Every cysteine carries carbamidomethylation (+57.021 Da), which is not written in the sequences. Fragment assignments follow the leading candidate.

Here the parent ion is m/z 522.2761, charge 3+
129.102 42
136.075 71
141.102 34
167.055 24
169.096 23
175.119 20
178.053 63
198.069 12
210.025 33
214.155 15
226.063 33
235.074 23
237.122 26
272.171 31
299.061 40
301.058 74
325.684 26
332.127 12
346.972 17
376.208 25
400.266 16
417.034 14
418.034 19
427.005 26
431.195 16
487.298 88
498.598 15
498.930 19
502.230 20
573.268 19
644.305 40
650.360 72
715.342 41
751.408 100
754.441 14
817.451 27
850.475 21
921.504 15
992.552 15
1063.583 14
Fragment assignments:
mz,ion
175.119,y1 +R
272.171,y2 +P
400.266,y3 +K
487.298,y4 +S
650.360,y5 +Y
325.684,y5²⁺
751.408,y6 +T
376.208,y6²⁺
850.475,y7 +V
921.504,y8 +A
992.552,y9 +A
1063.583,y10 +A
498.598,y14³⁺
169.096,b2 +AP
502.230,b5 +SM[+15.9949]V
573.268,b6 +A
644.305,b7 +A
715.342,b8 +A
141.102,a2
235.074,internal SM[+15.9949]
332.127,internal PSM[+15.9949]
431.195,internal PSM[+15.9949]V
136.075,Y immonium
498.930,y14³⁺+i
Suggested sequence: APSM[+15.9949]VAAAVTYSKPR
ID confidence: 98%
Monoisotopic mass: 1563.8079 Da; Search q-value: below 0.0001

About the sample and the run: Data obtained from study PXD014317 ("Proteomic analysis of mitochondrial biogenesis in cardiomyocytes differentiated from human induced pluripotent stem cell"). The study covers Homo sapiens and Mus musculus. Recorded for this sample: material: heart; time: adult (90 days); extract: mitochondria-enriched protein extract. For digestion, trypsin was used. Data were collected on Q Exactive.